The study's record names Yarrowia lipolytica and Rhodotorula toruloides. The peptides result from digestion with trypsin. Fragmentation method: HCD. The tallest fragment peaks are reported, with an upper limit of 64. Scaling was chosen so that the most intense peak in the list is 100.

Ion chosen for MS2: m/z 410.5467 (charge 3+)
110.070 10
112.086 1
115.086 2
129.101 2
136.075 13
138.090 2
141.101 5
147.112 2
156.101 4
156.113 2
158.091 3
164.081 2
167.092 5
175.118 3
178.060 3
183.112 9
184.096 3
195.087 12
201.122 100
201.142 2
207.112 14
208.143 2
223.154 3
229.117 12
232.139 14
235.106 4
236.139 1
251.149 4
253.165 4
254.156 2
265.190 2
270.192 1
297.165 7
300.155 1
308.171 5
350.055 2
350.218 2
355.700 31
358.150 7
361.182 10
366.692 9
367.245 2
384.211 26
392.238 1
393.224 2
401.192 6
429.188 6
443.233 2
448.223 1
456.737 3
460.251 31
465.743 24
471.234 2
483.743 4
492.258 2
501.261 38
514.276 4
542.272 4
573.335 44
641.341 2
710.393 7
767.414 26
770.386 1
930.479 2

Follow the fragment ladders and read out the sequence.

For the precursor at m/z 410.5467 in charge state 3+, the neutral mass is 1228.618 Da.

y ions, from the C-terminus, starting at water plus a proton (19.018):
y1 175.118: +156.100 = R
y2 232.139: +57.021 = G
y3 361.182: +129.043 = E
y4 460.251: +99.069 = V
y5 573.335: +113.084 = L/I
y6 710.393: +137.058 = H
y7 767.414: +57.021 = G
y8 930.479: +163.065 = Y
MH+ - last y ion: 299.15 = possibly L/I + W

Series: b; read from: N-terminus; start: a proton (1.007):
b2 229.117: +228.110 = possibly D + L/I, or E + V, or M + P
b3 300.155: +71.038 = A
b 770.386: +470.231 = a gap of unknown composition

Reading, N- to C-terminus: [228.110 Da]AYGHLVEGR (unresolved stretches are given as masses). I and L are not distinguished.

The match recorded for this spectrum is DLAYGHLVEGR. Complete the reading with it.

The gap of 228.110 is DL, calculated 228.111.
Peptide mass: 1228.620 Da (calculated).

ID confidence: very strong, 99%
Assigned peaks:
y1 175.118
y2 232.139
y3 361.182
y4 460.251
y5 573.335
y6 710.393
y6++ 355.700
y7 767.414
y7++ 384.211
y8 930.479
y8++ 465.743
y9++ 501.261
b2 229.117
b3 300.155
b7 770.386
y1-NH3 158.091
y8-H2O++ 456.737
y9-H2O++ 492.258
a2 201.122
internal GH-CO 167.092
internal GH 195.087
internal AY-CO 207.112
internal HL-CO 223.154
internal AY 235.106
internal HL 251.149
internal GHL 308.171
internal HLV 350.218
internal YGH 358.150
internal AYGH 429.188
internal YGHL 471.234
imm(H) 110.070
imm(R-NH3) 112.086
imm(Y) 136.075